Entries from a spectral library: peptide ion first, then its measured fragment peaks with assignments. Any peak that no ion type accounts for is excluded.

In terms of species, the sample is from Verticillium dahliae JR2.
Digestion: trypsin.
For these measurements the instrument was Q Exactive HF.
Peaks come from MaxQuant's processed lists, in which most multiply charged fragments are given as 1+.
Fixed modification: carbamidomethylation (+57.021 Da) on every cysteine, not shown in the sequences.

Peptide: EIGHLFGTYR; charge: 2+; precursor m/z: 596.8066
86.097 54 imm(L/I)
102.055 4 a(1)
110.072 42 imm(H)
120.081 42 imm(F)
136.076 19 imm(Y)
143.118 20 internal IG-CO
158.091 5 y(1)-NH3
159.077 4 internal GT
167.094 35 internal GH-CO
171.113 20 internal IG
175.119 28 y(1)
195.089 27 internal GH
215.139 52 a(2)
223.155 7 internal HL-CO
225.122 4 b(2)-H2O
251.151 5 internal HL
308.172 15 internal IGH
321.154 5 y(2)-NH3
409.219 14 a(4)
419.205 35 b(4)-H2O
437.214 13 b(4)
447.238 12 y(7)++
475.741 4 y(8)++
496.253 31 y(4)
532.284 13 y(9)++
643.323 97 y(5)
756.405 100 y(6)
893.460 5 y(7)
950.481 41 y(8)
Match confidence: secure, 99%

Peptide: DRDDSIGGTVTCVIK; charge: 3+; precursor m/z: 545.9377
129.103 52 y(1)-H2O
130.087 14 y(1)-NH3
147.113 19 y(1)
260.198 11 y(2)
359.268 5 y(3)
361.155 19 internal VTC
502.189 48 b(4)
519.296 14 y(4)
571.211 21 b(5)-H2O
589.222 100 b(5)
620.344 70 y(5)
674.311 29 a(6)
702.304 23 b(6)
719.412 27 y(6)
759.324 17 b(7)
816.353 17 b(8)
820.454 11 y(7)
899.378 12 b(9)-H2O
934.502 24 y(9)
Match confidence: secure, 99%